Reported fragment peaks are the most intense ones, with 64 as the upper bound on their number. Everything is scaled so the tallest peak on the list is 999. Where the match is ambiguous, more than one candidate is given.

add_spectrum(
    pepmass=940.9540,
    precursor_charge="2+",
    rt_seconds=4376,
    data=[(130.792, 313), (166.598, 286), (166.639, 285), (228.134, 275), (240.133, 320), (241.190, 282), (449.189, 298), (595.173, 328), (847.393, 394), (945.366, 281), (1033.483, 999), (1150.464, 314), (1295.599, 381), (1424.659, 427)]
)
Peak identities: 449.189 y4; 847.393 y8; 1033.483 y9; 1295.599 y11; 1424.659 y12; 240.133 b3-H2O; 228.134 VQ internal
Candidates:
#1 GTVQAEYVWIDAVGGC[Carbamidomethyl]R (0.90)
PTMs: carbamidomethylation on C16; Formula: C82H125N23O26S; Calculated monoisotopic mass: 1879.8887 Da; Mass error: +2.5 ppm; Matched intensity: 60%; Organism: Aspergillus brasiliensis; Neutral mass: 1879.893 Da

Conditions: organism=Aspergillus brasiliensis CBS 101740. Sample details: strain: CBS 101740; material: conidia; treatment: untreated control; dose: 0 J/cm2. The proteins had been digested by trypsin. Run on Q Exactive HF.